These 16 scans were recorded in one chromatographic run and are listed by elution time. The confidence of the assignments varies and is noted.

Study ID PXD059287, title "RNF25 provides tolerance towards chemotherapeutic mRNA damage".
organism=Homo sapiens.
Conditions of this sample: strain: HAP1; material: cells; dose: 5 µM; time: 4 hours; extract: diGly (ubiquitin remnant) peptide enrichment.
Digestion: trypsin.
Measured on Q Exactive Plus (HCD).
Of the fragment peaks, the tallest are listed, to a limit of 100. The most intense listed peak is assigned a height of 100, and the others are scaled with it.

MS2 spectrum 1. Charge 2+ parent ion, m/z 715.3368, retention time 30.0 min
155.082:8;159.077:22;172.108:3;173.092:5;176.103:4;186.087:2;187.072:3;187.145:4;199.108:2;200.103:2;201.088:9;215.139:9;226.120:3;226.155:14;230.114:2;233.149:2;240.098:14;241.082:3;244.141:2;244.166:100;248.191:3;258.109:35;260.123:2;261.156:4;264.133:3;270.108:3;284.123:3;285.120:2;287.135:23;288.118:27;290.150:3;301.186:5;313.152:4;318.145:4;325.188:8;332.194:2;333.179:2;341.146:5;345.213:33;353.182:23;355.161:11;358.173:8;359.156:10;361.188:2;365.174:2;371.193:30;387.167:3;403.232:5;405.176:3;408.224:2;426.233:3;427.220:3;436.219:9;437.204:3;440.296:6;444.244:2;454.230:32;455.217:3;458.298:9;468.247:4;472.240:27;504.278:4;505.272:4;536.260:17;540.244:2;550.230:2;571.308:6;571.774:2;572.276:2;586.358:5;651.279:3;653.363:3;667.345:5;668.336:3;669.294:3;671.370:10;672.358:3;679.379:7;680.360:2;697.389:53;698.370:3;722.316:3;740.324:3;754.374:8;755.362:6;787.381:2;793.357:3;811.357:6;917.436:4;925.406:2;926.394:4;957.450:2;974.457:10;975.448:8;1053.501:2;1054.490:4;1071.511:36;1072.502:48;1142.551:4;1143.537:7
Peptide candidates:
* TGQ(deam)APGYSYTAANK, 90%
* TGQAPGYSYTAANK as its M+1 isotope, 10%
Residues the ladder does not order: T1-G2, N13-K14
Fragment annotation under the best match:
261.16: y2
332.19: y3
403.23: y4
504.28: y5
667.35: y6
754.37: y7
917.44: y8
974.46: y9
1071.51: y10
536.26: y10++
1142.55: y11
571.77: y11++
159.08: b2
288.12: b3
359.16: b4
926.39: b9
1053.50: y10-H2O
1054.49: y10-NH3
270.11: b3-H2O
341.15: b4-H2O
260.12: a3
226.12: internal APG
258.11: internal GQ(deam)A
318.15: internal PGY
355.16: internal GQ(deam)AP
358.17: internal TAAN
405.18: internal PGYS
669.29: internal PGYSYT
572.28: y11++ 13C

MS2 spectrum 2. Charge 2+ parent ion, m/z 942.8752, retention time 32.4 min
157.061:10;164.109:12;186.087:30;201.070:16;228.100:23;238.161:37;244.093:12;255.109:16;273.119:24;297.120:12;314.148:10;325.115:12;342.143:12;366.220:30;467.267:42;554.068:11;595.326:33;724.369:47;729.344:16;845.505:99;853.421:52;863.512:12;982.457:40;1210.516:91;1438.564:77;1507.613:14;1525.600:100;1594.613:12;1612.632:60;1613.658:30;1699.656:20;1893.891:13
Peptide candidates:
* GGASSSC[+125.0477]C[+125.0477]EEEQTQGR[+6.0201], 90%
Fragment annotation:
238.16: y2
366.22: y3
467.27: y4
595.33: y5
724.37: y6
982.46: y8
1210.52: y9
1438.56: y10
1525.60: y11
1612.63: y12
1699.66: y13
186.09: b3
273.12: b4
1594.61: y12-H2O
255.11: b4-H2O
342.14: b5-H2O

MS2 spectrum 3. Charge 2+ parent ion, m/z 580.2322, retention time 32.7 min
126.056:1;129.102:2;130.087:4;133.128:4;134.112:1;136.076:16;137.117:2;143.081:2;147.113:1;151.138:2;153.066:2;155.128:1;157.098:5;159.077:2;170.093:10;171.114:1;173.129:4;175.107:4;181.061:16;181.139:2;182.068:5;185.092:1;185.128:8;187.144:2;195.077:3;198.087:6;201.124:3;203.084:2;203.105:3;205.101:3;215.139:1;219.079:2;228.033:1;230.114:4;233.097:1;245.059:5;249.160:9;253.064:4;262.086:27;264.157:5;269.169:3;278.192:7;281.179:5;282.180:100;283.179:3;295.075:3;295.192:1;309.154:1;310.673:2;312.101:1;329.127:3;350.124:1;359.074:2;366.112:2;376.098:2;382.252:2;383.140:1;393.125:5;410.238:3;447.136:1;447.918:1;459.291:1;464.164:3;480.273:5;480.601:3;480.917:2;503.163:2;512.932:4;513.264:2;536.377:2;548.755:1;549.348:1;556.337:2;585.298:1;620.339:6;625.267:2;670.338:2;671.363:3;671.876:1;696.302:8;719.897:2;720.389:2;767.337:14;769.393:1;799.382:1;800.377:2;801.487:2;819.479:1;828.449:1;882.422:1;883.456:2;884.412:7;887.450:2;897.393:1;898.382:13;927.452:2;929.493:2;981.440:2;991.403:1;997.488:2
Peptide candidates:
* NM[+15.9949]MAAC[+125.0477]DPR[+10.0083], 80%
* something else, 20%
Fragment annotation:
185.13: y1
282.18: y2
625.27: y4
696.30: y5
767.34: y6
898.38: y7
262.09: b2
393.13: b3
464.16: b4
198.09: b2-CH4SO
245.06: b2-NH3
329.13: b3-CH4SO
376.10: b3-NH3
447.14: b4-NH3
143.08: internal AA
203.08: internal MA

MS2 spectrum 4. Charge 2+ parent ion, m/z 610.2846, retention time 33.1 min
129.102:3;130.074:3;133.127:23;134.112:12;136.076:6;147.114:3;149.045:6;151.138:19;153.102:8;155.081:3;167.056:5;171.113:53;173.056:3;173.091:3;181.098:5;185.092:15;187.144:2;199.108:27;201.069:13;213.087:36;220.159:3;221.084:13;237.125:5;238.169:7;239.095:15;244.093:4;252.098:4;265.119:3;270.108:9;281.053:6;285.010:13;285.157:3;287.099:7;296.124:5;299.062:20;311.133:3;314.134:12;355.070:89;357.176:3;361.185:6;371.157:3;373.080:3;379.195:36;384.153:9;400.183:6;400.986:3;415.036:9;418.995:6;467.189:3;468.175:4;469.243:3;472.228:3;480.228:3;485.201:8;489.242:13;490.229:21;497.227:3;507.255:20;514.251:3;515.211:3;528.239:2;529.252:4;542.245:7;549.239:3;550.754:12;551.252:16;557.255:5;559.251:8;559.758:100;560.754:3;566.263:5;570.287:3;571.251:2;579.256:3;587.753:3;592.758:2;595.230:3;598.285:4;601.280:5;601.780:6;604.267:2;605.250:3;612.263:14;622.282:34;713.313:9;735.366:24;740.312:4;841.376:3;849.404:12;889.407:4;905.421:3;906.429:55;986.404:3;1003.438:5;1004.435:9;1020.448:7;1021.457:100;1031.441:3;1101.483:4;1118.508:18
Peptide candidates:
* TPDGNLDQC[+125.0477]K[+4.0251], 90%
Fragment annotation:
151.14: y1
379.20: y2
507.26: y3
622.28: y4
735.37: y5
849.40: y6
906.43: y7
1021.46: y8
1118.51: y9
559.76: y9++
199.11: b2
314.13: b3
371.16: b4
485.20: b5
598.29: b6
713.31: b7
841.38: b8
133.13: y1-H2O
134.11: y1-NH3
361.19: y2-H2O
489.24: y3-H2O
490.23: y3-NH3
604.27: y4-H2O
605.25: y4-NH3
889.41: y7-NH3
1003.44: y8-H2O
1004.44: y8-NH3
1101.48: y9-NH3
550.75: y9-H2O++
181.10: b2-H2O
296.12: b3-H2O
467.19: b5-H2O
468.18: b5-NH3
171.11: a2
570.29: a6
601.28: precursor-H2O++
173.06: internal DG
185.09: internal PD-CO
213.09: internal PD
244.09: internal DQ
270.11: internal PDG
285.16: internal GNL
287.10: internal DGN
357.18: internal LDQ
384.15: internal PDGN
400.18: internal DGNL
612.26: internal PDGNLD
551.25: y9-H2O++ 13C
601.78: precursor-H2O++ 13C

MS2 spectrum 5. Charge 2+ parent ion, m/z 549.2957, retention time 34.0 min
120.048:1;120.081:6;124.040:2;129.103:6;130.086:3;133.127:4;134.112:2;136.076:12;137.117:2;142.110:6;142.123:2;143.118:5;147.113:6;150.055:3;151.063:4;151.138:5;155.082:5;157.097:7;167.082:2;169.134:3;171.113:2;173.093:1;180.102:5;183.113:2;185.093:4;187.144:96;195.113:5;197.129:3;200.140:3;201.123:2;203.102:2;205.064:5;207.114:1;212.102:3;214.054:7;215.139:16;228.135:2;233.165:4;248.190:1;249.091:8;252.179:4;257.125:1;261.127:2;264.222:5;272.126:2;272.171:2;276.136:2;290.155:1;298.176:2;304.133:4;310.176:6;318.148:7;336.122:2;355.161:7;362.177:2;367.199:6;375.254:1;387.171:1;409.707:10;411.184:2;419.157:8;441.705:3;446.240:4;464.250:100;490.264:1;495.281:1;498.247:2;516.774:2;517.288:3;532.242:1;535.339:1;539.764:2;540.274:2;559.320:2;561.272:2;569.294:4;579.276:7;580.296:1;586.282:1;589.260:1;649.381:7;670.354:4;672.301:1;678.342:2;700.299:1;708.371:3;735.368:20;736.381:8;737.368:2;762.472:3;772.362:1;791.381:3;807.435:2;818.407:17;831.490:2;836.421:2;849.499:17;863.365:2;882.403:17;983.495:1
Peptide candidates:
* TM(ox)SINAAELK(+4), 85%
* something else, 15%
Residues the ladder does not order: T1-M2, A6-E8
Fragment annotation:
151.14: y1
264.22: y2
535.34: y5
649.38: y6
762.47: y7
849.50: y8
249.09: b2
336.12: b3
133.13: y1-H2O
134.11: y1-NH3
375.25: y3-H2O
831.49: y8-H2O
185.09: b2-CH4SO
272.13: b3-CH4SO

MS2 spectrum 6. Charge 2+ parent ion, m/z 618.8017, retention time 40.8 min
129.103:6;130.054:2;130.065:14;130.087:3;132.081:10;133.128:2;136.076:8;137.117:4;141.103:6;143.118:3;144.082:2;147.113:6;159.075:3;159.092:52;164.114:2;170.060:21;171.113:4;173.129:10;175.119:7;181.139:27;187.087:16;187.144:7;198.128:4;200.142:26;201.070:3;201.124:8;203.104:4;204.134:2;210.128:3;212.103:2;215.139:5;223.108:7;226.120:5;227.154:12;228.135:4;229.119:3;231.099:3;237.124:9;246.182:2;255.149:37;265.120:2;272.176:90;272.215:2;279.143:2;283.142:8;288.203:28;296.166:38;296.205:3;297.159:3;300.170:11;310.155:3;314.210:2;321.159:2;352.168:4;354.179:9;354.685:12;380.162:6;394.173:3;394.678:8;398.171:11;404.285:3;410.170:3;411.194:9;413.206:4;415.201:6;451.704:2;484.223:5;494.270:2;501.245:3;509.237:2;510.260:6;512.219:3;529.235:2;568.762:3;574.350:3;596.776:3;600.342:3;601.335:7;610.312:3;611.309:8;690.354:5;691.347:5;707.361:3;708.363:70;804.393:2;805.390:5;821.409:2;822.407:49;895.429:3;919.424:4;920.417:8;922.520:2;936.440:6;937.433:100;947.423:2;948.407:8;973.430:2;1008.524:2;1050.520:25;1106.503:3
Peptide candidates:
* WIDNPTVDDR(+6), 99%
Residues the ladder does not order: none
Fragment annotation:
181.14: y1
296.17: y2
411.19: y3
510.26: y4
611.31: y5
708.36: y6
354.69: y6++
822.41: y7
937.43: y8
1050.52: y9
300.17: b2
415.20: b3
529.24: b4
164.11: y1-NH3
279.14: y2-NH3
690.35: y6-H2O
804.39: y7-H2O
919.42: y8-H2O
920.42: y8-NH3
512.22: b4-NH3
272.18: a2
501.25: a4
173.13: internal TV-CO
201.12: internal TV
212.10: internal NP
229.12: internal ID
413.21: internal PTVD
159.09: Imm-W

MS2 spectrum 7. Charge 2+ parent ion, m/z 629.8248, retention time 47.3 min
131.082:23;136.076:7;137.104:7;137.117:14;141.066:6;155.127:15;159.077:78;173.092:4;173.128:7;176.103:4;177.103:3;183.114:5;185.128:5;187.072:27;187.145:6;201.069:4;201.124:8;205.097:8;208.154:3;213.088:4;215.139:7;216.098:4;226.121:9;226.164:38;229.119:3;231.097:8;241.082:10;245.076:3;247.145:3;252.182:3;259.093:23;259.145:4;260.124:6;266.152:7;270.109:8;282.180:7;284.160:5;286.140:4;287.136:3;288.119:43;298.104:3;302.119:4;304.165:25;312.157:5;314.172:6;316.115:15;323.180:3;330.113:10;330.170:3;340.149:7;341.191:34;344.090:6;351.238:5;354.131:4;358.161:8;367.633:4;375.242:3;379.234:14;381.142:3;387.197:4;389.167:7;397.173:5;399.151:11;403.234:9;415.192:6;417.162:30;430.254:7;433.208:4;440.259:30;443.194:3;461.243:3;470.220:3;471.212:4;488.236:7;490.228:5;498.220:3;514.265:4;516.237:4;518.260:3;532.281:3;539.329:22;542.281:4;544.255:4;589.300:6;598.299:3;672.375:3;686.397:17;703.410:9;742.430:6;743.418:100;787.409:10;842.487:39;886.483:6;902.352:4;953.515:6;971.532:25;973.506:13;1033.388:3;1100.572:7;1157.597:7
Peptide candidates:
* TGEEVGFVVDAK(+8), 99%
Residues the ladder does not order: none
Fragment annotation:
155.13: y1
226.16: y2
341.19: y3
440.26: y4
539.33: y5
686.40: y6
743.42: y7
842.49: y8
971.53: y9
1100.57: y10
1157.60: y11
159.08: b2
288.12: b3
417.16: b4
137.12: y1-H2O
208.15: y2-H2O
323.18: y3-H2O
953.52: y9-H2O
542.28: y10-NH3++
141.07: b2-H2O
270.11: b3-H2O
399.15: b4-H2O
498.22: b5-H2O
131.08: a2
260.12: a3
389.17: a4
177.10: internal GF-CO
187.07: internal GE
201.12: internal EV-CO
205.10: internal GF
229.12: internal EV
231.10: internal EE-CO
241.08: internal EE-H2O
247.15: internal FV
259.09: internal EE
286.14: internal EVG
298.10: internal GEE-H2O
304.17: internal VGF
314.17: internal VVD
316.12: internal GEE
340.15: internal EEV-H2O
358.16: internal EEV
403.23: internal VGFV
433.21: internal EVGF
461.24: internal FVVD

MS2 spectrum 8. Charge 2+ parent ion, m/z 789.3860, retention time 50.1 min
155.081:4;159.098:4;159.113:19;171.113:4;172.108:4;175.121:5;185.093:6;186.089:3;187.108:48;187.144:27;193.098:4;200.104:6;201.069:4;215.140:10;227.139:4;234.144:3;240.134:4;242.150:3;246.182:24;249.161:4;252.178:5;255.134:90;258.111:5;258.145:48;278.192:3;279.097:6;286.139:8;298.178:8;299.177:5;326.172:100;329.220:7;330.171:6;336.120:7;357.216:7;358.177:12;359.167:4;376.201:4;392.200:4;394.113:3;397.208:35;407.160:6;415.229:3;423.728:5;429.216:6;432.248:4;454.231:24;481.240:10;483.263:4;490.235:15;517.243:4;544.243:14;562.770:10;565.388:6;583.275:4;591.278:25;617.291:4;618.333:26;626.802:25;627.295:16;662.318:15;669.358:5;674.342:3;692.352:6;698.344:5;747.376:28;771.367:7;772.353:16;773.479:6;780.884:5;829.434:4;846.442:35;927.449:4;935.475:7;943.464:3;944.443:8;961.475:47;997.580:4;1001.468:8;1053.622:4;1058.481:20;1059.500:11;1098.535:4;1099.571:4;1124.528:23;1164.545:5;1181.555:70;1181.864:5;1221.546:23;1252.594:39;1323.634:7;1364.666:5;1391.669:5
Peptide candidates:
* SVAVYGGGSMWEQAK(+8), 90%
Residues the ladder does not order: S1-V2, G8-M10, E12-K15
Fragment annotation:
483.26: y4
669.36: y5
944.44: y8
1001.47: y9
1058.48: y10
1221.55: y11
1391.67: y13
187.11: b2
258.15: b3
357.22: b4
240.13: b3-H2O
159.11: a2
329.22: a4

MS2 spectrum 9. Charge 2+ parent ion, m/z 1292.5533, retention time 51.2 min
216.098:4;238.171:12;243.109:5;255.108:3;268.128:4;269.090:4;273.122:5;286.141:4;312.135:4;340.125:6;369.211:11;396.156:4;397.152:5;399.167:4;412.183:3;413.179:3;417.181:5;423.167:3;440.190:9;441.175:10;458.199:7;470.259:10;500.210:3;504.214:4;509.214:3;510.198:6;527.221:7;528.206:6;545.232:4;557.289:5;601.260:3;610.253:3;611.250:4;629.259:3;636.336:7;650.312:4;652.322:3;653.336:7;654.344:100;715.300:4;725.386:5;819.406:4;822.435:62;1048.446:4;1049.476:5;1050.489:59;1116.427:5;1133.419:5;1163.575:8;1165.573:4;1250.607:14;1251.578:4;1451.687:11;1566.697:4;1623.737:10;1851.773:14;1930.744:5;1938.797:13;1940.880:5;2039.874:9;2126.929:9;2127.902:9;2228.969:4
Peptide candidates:
* GGAGNTSTSC[+125.0477]GDSNSIC[+125.0477]PAPSTMSK[+4.0251], 90%
Fragment annotation:
238.17: y2
369.21: y3
470.26: y4
557.29: y5
654.34: y6
725.39: y7
822.44: y8
1050.49: y9
1163.58: y10
1250.61: y11
1451.69: y13
1566.70: y14
1623.74: y15
1851.77: y16
1938.80: y17
2039.87: y18
2126.93: y19
243.11: b4
458.20: b6
545.23: b7
1133.42: b12
1930.74: b19
636.34: y6-H2O
340.13: b5-NH3
440.19: b6-H2O
441.18: b6-NH3
527.22: b7-H2O
528.21: b7-NH3
629.26: b8-NH3
715.30: b9-H2O
216.10: internal NT
255.11: internal GNT-H2O
268.13: internal PST-H2O
273.12: internal GNT
286.14: internal PST
397.15: internal C[+125.0477]PA
417.18: internal PSTM
504.21: internal PSTMS

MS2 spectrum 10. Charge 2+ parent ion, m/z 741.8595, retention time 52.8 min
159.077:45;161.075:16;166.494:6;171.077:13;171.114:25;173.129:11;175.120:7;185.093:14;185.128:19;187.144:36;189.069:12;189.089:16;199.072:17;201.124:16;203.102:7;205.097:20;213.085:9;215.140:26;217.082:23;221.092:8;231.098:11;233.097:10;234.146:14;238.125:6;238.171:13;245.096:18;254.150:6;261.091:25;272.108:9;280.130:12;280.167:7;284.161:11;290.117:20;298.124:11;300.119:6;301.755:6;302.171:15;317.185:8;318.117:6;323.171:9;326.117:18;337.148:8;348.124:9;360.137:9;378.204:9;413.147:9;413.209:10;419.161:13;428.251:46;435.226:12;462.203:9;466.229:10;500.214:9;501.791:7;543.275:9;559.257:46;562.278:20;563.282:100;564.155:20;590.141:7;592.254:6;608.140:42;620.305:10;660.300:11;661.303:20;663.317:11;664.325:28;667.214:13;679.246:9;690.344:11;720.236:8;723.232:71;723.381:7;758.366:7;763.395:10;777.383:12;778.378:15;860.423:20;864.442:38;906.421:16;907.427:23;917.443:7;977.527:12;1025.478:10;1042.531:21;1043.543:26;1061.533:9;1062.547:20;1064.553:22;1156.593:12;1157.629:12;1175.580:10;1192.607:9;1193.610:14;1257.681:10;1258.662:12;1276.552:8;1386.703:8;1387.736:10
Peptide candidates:
* TGMESLTVTPC[+125.0477]SK[+4.0251], 90%
Fragment annotation:
238.17: y2
466.23: y3
563.28: y4
664.33: y5
763.40: y6
864.44: y7
977.53: y8
1064.55: y9
1193.61: y10
159.08: b2
290.12: b3
419.16: b4
1175.58: y10-H2O
272.11: b3-H2O
284.16: internal SLT-H2O
302.17: internal SLT
348.12: internal MES
413.15: internal PC[+125.0477]S

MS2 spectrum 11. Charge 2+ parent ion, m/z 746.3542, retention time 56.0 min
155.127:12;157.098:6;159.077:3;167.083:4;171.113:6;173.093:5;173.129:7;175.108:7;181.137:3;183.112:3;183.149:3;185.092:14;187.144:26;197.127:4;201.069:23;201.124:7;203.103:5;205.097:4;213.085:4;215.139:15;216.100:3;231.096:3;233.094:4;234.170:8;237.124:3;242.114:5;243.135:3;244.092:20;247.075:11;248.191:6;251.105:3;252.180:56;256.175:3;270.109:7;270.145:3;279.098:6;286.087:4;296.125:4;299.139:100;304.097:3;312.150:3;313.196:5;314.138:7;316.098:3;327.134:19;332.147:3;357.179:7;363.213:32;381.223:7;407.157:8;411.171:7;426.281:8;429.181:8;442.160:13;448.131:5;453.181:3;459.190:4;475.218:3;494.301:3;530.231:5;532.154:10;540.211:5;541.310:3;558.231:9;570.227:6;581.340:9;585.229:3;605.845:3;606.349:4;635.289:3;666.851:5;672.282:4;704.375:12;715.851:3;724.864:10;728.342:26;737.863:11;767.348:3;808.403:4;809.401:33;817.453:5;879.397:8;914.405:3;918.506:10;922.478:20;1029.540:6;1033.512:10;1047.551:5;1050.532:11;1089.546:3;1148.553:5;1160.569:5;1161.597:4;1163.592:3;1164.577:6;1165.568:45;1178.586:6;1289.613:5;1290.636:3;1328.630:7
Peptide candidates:
* YYDQIC[+125.0477]SIEPK[+8.0142], 90%
Fragment annotation:
155.13: y1
252.18: y2
381.22: y3
494.30: y4
581.34: y5
809.40: y6
922.48: y7
1050.53: y8
1165.57: y9
1328.63: y10
327.13: b2
442.16: b3
570.23: b4
234.17: y2-H2O
363.21: y3-H2O
1033.51: y8-NH3
1148.55: y9-NH3
299.14: a2
173.13: internal SI-CO
183.11: internal SI-H2O
201.12: internal SI
215.14: internal IE-CO
216.10: internal DQ-CO
243.14: internal IE
244.09: internal DQ
251.11: internal YD-CO
279.10: internal YD
316.10: internal C[+125.0477]S
357.18: internal DQI
407.16: internal YDQ
411.17: internal IC[+125.0477]S-H2O
429.18: internal IC[+125.0477]S

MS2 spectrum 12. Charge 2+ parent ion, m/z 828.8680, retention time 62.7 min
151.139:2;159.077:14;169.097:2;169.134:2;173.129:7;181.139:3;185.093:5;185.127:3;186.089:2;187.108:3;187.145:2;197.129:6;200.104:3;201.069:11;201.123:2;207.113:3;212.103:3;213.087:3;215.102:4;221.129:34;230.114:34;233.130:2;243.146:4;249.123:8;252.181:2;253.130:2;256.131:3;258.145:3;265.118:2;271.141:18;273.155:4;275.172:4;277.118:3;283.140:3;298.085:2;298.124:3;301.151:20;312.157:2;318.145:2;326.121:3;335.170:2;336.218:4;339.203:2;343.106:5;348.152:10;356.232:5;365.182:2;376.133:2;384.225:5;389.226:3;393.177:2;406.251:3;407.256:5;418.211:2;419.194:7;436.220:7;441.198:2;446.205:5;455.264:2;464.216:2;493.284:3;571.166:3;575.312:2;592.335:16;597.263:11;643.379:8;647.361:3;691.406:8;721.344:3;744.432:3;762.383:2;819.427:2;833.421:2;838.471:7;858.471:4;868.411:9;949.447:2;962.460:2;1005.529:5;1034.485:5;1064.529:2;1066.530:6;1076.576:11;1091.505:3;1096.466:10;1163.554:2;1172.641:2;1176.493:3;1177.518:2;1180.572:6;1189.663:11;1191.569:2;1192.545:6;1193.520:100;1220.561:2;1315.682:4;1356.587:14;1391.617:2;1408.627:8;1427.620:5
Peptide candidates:
* TGAAYPC[+125.0477]FC[+125.0477]SPQR[+6.0201], 90%
Fragment annotation:
181.14: y1
406.25: y3
493.28: y4
721.34: y5
868.41: y6
1096.47: y7
1193.52: y8
597.26: y8++
1356.59: y9
1427.62: y10
159.08: b2
230.11: b3
301.15: b4
464.22: b5
389.23: y3-NH3
1176.49: y8-NH3
212.10: b3-H2O
283.14: b4-H2O
446.21: b5-H2O
273.16: a4
436.22: a5
185.09: internal SP
200.10: internal GAA
376.13: internal C[+125.0477]F

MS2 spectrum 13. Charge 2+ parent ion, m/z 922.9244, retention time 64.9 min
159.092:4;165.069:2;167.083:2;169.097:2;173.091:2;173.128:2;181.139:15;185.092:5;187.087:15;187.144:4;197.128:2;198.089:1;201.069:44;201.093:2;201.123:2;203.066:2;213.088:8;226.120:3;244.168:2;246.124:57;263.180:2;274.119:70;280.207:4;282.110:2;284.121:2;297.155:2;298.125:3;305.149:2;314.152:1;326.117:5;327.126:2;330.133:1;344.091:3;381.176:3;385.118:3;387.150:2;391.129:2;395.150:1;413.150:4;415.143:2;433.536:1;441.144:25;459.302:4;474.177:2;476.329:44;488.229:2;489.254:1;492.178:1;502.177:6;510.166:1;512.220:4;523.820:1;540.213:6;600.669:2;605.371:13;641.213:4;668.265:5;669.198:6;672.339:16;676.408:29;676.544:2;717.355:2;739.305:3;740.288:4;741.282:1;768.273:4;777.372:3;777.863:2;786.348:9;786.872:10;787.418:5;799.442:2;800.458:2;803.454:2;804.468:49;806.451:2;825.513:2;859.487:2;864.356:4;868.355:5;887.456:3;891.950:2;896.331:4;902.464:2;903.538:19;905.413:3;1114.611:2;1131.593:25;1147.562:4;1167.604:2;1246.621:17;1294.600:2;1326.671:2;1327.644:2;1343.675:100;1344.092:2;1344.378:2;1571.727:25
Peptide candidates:
* SWC[+125.0477]PDC[+125.0477]VQAEPVVR[+6.0201], 90%
Fragment annotation:
181.14: y1
280.21: y2
476.33: y4
605.37: y5
676.41: y6
804.47: y7
903.54: y8
1131.59: y9
1246.62: y10
1343.68: y11
672.34: y11++
1571.73: y12
274.12: b2
502.18: b3
263.18: y2-NH3
459.30: y4-NH3
777.86: y12-NH3++
246.12: a2
474.18: a3
185.09: internal PD-CO
197.13: internal PV
213.09: internal PD
326.12: internal C[+125.0477]P
344.09: internal DC[+125.0477]
387.15: internal WC[+125.0477]-CO
415.14: internal WC[+125.0477]
441.14: internal C[+125.0477]PD
540.21: internal PDC[+125.0477]V
669.20: internal C[+125.0477]PDC[+125.0477]
739.31: internal PDC[+125.0477]VQA
159.09: Imm-W

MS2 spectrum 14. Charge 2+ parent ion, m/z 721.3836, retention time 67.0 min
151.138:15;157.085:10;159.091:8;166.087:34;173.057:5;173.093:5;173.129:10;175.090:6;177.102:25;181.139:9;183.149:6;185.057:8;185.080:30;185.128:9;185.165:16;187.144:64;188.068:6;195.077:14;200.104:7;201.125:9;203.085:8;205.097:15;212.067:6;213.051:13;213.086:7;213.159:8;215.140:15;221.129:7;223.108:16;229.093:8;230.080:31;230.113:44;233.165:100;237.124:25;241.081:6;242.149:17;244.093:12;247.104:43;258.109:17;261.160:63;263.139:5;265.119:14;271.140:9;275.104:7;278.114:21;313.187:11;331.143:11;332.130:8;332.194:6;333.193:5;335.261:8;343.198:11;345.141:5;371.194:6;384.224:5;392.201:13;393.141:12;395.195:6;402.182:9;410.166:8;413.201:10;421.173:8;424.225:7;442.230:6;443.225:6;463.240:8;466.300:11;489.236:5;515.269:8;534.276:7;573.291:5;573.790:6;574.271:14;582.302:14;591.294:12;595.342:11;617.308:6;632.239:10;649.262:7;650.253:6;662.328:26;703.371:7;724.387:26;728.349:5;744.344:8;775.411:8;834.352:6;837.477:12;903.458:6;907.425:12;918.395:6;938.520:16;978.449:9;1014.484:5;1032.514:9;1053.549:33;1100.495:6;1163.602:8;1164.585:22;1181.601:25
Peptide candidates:
* FLQDTIEEMALK(+4), 99%
Residues the ladder does not order: F1-L2, A10-L11
Fragment annotation:
151.14: y1
335.26: y3
466.30: y4
595.34: y5
724.39: y6
837.48: y7
938.52: y8
1053.55: y9
1181.60: y10
261.16: b2
1163.60: y10-H2O
1164.59: y10-NH3
582.30: y10-H2O++
233.17: a2
332.13: internal EMA
345.14: internal QDT

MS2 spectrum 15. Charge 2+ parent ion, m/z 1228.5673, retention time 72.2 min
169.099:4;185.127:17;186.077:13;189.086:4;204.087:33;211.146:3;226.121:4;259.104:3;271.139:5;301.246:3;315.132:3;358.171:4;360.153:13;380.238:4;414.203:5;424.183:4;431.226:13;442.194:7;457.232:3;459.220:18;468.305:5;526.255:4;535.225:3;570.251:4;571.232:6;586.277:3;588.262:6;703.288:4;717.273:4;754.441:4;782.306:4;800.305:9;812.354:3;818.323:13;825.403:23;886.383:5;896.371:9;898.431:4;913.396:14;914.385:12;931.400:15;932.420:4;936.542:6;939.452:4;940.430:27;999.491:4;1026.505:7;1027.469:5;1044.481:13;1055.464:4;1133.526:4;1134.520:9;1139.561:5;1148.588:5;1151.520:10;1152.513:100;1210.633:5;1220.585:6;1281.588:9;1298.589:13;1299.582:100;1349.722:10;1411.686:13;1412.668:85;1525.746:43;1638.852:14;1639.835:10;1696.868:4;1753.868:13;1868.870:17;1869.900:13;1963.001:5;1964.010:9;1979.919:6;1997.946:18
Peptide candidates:
* TSGNVEDDLIIFPDDC[+125.0477]EFK[+8.0142]R[+10.0083], 90%
Fragment annotation:
185.13: y1
468.31: y3
825.40: y5
940.43: y6
1055.46: y7
1152.51: y8
1299.58: y9
1412.67: y10
1525.75: y11
1638.85: y12
1753.87: y13
1868.87: y14
1997.95: y15
1134.52: y18++
189.09: b2
360.15: b4
459.22: b5
588.26: b6
703.29: b7
818.32: b8
931.40: b9
1044.48: b10
1281.59: y9-H2O
1979.92: y15-H2O
442.19: b5-NH3
570.25: b6-H2O
571.23: b6-NH3
800.31: b8-H2O
913.40: b9-H2O
914.39: b9-NH3
1027.47: b10-NH3
1139.56: b11-H2O
431.23: a5
259.10: internal SGN
271.14: internal GNV
358.17: internal SGNV
457.23: internal DDLI

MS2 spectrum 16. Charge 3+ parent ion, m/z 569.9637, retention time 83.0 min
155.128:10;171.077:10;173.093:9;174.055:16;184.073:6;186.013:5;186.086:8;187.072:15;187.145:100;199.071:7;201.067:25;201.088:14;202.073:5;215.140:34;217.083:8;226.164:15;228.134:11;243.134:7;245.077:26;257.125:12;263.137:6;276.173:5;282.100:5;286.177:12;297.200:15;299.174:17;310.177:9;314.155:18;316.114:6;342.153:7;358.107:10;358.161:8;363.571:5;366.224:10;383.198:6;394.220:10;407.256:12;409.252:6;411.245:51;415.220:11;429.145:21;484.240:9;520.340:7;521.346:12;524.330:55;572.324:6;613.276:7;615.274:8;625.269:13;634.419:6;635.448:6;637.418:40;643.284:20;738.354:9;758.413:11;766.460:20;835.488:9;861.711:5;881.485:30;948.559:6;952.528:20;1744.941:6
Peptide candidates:
* TIAEC[+125.0477]LADELINAAK[+8.0142], 90%
Fragment annotation:
155.13: y1
226.16: y2
297.20: y3
411.25: y4
524.33: y5
637.42: y6
766.46: y7
881.49: y8
952.53: y9
215.14: b2
286.18: b3
415.22: b4
643.28: b5
394.22: y4-NH3
625.27: b5-H2O
738.35: b6-H2O
187.15: a2
173.09: internal AE-CO
186.09: internal NA
187.07: internal AD
201.09: internal AE
217.08: internal DE-CO
228.13: internal IN
243.13: internal EL
245.08: internal DE
257.13: internal NAA
299.17: internal INA
316.11: internal ADE
358.11: internal EC[+125.0477]
358.16: internal DEL
429.15: internal AEC[+125.0477]